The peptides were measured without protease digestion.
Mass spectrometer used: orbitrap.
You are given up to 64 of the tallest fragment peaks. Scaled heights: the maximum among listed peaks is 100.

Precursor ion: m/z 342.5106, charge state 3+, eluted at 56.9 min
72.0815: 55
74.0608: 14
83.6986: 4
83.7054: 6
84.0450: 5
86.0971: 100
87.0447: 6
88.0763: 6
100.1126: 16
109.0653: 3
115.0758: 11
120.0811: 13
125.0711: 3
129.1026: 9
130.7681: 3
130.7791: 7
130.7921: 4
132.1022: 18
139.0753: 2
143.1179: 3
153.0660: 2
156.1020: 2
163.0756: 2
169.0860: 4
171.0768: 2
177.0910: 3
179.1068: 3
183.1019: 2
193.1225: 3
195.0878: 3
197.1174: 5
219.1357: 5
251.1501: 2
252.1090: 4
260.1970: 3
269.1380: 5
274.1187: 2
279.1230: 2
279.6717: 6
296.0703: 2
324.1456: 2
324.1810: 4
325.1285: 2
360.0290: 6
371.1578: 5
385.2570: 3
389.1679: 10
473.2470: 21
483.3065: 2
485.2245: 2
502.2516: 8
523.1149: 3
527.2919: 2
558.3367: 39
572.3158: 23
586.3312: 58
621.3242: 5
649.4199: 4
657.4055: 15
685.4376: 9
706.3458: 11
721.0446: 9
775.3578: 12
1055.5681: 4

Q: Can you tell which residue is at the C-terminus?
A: The residue is leucine or isoleucine (L/I).

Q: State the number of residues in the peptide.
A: 9 residues.

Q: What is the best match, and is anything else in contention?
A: NHHLFGSTL, 99%

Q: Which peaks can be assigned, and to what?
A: 74.0608 imm. T, 86.0971 imm. L/I, 120.0811 imm. F, 132.1022 y(1), 195.0878 b(3)(2+), 252.1090 b(2), 371.1578 b(3)-18, 389.1679 b(3), 485.2245 b(4)-17, 502.2516 b(4), 706.3458 b(6), 775.3578 b(7)-18

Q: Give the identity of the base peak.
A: The m/z 86.0971 peak is imm. L/I, meaning the immonium ion of leucine or isoleucine.

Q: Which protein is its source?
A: TBC1 domain family member 23 (TBC1D23, Q9NUY8), residues 294 to 302.